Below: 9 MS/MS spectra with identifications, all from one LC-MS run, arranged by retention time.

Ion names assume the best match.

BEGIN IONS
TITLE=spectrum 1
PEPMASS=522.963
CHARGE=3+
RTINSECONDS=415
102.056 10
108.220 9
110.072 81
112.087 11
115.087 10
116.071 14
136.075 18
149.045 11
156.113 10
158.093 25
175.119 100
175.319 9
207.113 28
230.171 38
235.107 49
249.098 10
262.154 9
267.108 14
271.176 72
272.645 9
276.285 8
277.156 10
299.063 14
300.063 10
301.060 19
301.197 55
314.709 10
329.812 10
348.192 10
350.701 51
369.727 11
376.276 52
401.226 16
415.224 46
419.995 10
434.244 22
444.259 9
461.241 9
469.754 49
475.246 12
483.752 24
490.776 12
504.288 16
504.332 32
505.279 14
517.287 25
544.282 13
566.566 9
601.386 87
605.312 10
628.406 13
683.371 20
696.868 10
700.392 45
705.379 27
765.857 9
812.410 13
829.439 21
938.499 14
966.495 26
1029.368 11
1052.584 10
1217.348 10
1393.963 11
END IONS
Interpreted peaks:
mz,ion
376.276,y1
504.332,y2
601.386,y3
301.197,y3^2
369.727,y4^2
434.244,y5^2
700.392,b4
350.701,b4^2
829.439,b5
415.224,b5^2
966.495,b6
483.752,b6^2
683.371,b4-17
812.410,b5-17
938.499,a6
517.287,precursor-17^3
249.098,int. EH-18
267.108,int. EH
102.056,immonium E
110.072,immonium H
112.087,immonium R-17
230.171,cleaved tag
Top hit: [TMT6plex]-RAQDEHPQK[TMT6plex]
Estimated probability: 99%
Close rivals: none
Molecular formula: C61[13C]8H113N19[15N]2O20

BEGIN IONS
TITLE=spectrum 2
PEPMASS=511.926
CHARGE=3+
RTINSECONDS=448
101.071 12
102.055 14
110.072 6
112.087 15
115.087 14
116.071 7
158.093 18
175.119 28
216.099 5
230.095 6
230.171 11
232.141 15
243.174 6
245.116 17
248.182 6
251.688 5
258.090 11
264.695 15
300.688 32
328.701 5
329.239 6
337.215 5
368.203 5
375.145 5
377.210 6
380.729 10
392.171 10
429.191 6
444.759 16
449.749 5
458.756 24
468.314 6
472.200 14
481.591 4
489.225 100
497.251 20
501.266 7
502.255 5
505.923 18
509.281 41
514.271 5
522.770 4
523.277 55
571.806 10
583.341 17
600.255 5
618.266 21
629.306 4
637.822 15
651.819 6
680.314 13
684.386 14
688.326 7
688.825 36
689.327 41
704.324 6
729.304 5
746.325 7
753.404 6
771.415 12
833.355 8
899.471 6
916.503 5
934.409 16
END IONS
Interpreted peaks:
mz,ion
175.119,y1
232.141,y2
392.171,y3
489.225,y4
245.116,y4^2
618.266,y5
746.325,y6
833.355,y7
934.409,y8
329.239,b1
243.174,b2^2
300.688,b3^2
916.503,b6
458.756,b6^2
523.277,b7^2
571.806,b8^2
651.819,b9^2
158.093,y1-17
375.145,y3-17
472.200,y4-17
600.255,y5-18
729.304,y6-17
468.314,b2-17
583.341,b3-17
684.386,b4-17
771.415,b5-17
899.471,b6-17
449.749,b6-18^2
514.271,b7-18^2
505.923,precursor-18^3
216.099,int. SQ
230.095,int. PC[Carbamidomethyl]-28
258.090,int. PC[Carbamidomethyl]
101.071,immonium Q
102.055,immonium E
112.087,immonium R-17
230.171,cleaved tag
Top hit: [TMT6plex]-VRDTSQEPC[Carbamidomethyl]GR
Estimated probability: 99%
Close rivals: none
Molecular formula: C58[13C]4H105N20[15N]O22S

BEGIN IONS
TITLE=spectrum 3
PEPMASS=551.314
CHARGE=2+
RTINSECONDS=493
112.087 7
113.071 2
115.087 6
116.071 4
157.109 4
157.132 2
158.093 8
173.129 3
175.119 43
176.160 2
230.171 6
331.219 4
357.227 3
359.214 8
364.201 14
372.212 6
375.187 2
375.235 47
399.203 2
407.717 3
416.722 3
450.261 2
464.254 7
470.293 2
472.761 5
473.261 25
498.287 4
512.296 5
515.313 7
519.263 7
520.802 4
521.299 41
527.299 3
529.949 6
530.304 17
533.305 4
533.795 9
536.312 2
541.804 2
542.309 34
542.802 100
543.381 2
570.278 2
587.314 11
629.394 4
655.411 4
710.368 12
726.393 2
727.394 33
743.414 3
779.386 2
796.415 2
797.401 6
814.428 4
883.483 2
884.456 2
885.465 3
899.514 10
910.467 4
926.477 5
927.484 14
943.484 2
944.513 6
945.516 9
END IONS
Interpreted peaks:
mz,ion
175.119,y1
375.235,y3
587.314,y5
743.414,y6
372.212,y6^2
359.214,b1
515.313,b2
727.394,b4
364.201,b4^2
814.428,b5
407.717,b5^2
464.254,b6^2
157.109,y1-18
158.093,y1-17
357.227,y3-18
726.393,y6-17
498.287,b2-17
710.368,b4-17
796.415,b5-18
797.401,b5-17
399.203,b5-17^2
331.219,a1
542.309,precursor-18^2
542.802,precursor-17^2
112.087,immonium R-17
230.171,cleaved tag
Top hit: [TMT6plex]-ERPDSLR
Estimated probability: 95%
Close rivals: none
Molecular formula: C43[13C]4H81N14[15N]O15

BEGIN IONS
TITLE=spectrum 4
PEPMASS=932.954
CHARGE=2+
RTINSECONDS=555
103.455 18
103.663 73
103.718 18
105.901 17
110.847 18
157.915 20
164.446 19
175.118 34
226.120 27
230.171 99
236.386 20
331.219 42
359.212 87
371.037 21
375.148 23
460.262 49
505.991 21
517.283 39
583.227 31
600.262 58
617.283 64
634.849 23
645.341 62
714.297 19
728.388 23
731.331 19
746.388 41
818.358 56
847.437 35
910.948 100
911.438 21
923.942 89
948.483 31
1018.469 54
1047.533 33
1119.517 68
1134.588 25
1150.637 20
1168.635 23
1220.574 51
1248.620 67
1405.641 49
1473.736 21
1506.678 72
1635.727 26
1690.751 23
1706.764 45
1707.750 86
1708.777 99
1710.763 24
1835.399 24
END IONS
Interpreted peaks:
mz,ion
175.118,y1
617.283,y5
731.331,y6
818.358,y7
1018.469,y9
1119.517,y10
1220.574,y11
1405.641,y13
1506.678,y14
359.212,b1
460.262,b2
517.283,b3
645.341,b4
746.388,b5
847.437,b6
948.483,b7
1047.533,b8
1134.588,b9
1248.620,b10
1473.736,b12
375.148,y3-17
600.262,y5-17
714.297,y6-17
728.388,b5-18
331.219,a1
923.942,precursor-18^2
226.120,int. PQ
230.171,cleaved tag
Top hit: [TMT6plex]-ETGQTTTVSNPQGC[Carbamidomethyl]R
Estimated probability: 99%
Close rivals: none
Molecular formula: C71[13C]4H126N23[15N]O29S

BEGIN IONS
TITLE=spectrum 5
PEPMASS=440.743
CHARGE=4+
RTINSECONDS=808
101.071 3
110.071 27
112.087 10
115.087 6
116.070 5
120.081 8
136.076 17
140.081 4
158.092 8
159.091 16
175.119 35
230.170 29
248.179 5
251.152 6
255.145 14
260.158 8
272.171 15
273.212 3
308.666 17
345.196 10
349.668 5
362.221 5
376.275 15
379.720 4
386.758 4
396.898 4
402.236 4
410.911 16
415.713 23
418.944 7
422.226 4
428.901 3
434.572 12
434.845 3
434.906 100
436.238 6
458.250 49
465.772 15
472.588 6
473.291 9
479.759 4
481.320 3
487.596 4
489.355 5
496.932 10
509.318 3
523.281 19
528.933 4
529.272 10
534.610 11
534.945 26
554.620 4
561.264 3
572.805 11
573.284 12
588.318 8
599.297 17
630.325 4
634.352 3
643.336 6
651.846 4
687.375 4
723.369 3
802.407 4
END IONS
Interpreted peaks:
mz,ion
175.119,y1
272.171,y2
458.250,y3
465.772,y5^2
523.281,y6^2
630.325,y8^2
472.588,y9^3
345.196,b1
251.152,b2^2
308.666,b3^2
415.713,b5^2
434.906,b7^3
496.932,b8^3
158.092,y1-17
255.145,y2-17
599.297,b3-17
643.336,b7-17^2
436.238,precursor-18^4
473.291,int. DK[TMT6plex]
588.318,int. DK[TMT6plex]D
112.087,immonium R-17
159.091,immonium W
230.170,cleaved tag
Top hit: [TMT6plex]-DRDVDK[TMT6plex]DWPR
Estimated probability: 99%
Close rivals: none
Molecular formula: C71[13C]8H124N20[15N]2O23

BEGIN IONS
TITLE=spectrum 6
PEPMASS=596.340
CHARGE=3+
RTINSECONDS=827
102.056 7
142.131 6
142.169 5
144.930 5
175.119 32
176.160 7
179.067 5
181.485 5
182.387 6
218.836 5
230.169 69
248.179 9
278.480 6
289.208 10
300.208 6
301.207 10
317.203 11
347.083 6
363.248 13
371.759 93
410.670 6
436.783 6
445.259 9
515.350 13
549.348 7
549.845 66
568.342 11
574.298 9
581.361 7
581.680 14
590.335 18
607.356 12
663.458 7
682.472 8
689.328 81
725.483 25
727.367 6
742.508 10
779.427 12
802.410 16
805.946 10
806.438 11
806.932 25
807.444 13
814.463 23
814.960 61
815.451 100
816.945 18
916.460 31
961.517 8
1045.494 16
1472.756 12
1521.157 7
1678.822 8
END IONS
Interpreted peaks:
mz,ion
175.119,y1
742.508,y4
371.759,y4^2
549.845,y7^2
607.356,y8^2
317.203,b1
445.259,b2
574.298,b3
689.328,b4
802.410,b5
916.460,b6
1045.494,b7
515.350,y2-17
725.483,y4-17
363.248,y4-17^2
289.208,a1
590.335,precursor-18^3
102.056,immonium E
230.169,cleaved tag
Top hit: [TMT6plex]-SQEDLNEPIK[TMT6plex]R
Estimated probability: 99%
Close rivals: none
Molecular formula: C71[13C]8H133N19[15N]2O25

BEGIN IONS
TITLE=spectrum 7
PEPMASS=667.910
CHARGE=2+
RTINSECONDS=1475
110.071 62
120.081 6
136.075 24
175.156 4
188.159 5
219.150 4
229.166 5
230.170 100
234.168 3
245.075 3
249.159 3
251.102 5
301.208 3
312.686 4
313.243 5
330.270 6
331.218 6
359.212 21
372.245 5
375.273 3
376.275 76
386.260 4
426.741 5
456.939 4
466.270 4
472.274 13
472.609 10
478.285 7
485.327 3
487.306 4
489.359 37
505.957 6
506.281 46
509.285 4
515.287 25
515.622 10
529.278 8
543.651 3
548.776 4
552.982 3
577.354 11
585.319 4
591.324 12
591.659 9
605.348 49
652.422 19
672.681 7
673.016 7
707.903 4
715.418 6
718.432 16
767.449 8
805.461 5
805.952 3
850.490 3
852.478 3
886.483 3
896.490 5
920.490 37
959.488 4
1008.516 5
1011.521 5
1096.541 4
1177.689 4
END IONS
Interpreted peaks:
mz,ion
376.275,y1
850.490,y5
301.208,b1
372.245,b2
485.327,b3
230.170,cleaved tag
Top hit: [TMT6plex]-AAITIEMK[TMT6plex]
Estimated probability: 90%
Close rivals: none
Molecular formula: C54[13C]8H109N11[15N]2O16S
Further peaks fit a co-eluting peptide: [TMT6plex]-EFVISDHK[TMT6plex]ELDEDYIK[TMT6plex] [z=4] - y2 489.359, b2 506.281, b3 605.348, y3 652.422, b4 718.432, y4 767.449, b5 805.461, y5 896.490, b6 920.490, y6 1011.521

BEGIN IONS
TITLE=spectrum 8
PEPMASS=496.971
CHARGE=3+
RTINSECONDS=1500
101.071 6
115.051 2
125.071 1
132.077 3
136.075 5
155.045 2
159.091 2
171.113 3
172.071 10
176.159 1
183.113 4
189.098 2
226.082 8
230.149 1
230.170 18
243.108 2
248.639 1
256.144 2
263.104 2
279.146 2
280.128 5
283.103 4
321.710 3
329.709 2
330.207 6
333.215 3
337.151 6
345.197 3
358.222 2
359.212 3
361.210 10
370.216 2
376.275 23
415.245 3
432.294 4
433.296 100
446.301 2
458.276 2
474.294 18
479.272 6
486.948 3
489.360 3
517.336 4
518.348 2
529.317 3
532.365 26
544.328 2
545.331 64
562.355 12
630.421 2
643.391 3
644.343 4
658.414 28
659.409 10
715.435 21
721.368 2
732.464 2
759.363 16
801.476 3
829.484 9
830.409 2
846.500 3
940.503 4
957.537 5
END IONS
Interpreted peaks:
mz,ion
376.275,y1
433.296,y2
532.365,y3
361.210,b1
474.294,b2
545.331,b3
658.414,b4
715.435,b5
829.484,b6
957.537,b7
643.391,y4-17
940.503,b7-17
333.215,a1
446.301,a2
517.336,a3
630.421,a4
171.113,int. LG
172.071,int. GN
243.108,int. NQ
101.071,immonium Q
230.170,cleaved tag
Top hit: [TMT6plex]-MLALGNQVGK[TMT6plex]
Estimated probability: 99%
Close rivals: none
Molecular formula: C60[13C]8H119N15[15N]2O17S
Further peaks fit a co-eluting peptide: [TMT6plex]-DLADDAPWK[TMT6plex] [z=3] - b2 458.276, b3 529.317, y2 562.355, b4 644.343, y3 659.409, b6 830.409

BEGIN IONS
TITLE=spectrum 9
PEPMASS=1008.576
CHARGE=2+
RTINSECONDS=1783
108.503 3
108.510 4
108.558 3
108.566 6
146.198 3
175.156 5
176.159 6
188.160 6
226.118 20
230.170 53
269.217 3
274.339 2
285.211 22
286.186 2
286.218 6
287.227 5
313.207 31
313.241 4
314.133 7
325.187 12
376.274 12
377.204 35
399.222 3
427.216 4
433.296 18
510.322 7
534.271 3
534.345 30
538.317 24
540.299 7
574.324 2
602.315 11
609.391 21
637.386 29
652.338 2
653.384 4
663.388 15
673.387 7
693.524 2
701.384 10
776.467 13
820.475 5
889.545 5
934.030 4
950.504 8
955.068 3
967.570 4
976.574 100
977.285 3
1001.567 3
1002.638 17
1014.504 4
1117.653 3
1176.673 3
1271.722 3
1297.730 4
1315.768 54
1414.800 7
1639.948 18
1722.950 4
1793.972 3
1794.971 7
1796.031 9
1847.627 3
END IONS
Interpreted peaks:
mz,ion
376.274,y1
433.296,y2
534.345,y3
663.388,y4
776.467,y5
889.545,y6
1002.638,y7
1117.653,y8
1315.768,y10
1639.948,y13
820.475,y13^2
377.204,b1
602.315,b3
701.384,b4
1014.504,b7
538.317,b3-64
637.386,b4-64
1176.673,b9-64
574.324,a3
673.387,a4
976.574,precursor-64^2
314.133,int. PTD
325.187,int. PQV
427.216,int. PTDL
540.299,int. PTDLL
653.384,int. PTDLLL
230.170,cleaved tag
Top hit: [TMT6plex]-M[Oxidation]PQVPTDLLLETGK[TMT6plex]
Estimated probability: 99%
Close rivals: none
Molecular formula: C84[13C]8H156N18[15N]2O27S

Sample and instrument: The biological material was derived from Gallus gallus. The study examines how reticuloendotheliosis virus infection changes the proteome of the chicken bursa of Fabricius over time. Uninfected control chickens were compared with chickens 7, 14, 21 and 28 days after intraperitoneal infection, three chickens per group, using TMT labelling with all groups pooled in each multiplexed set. Sample details: strain: specific-pathogen-free chicken; material: bursa of Fabricius; fraction: 5. The digest was prepared with trypsin. Spectra from Q Exactive Plus, fragmentation method HCD.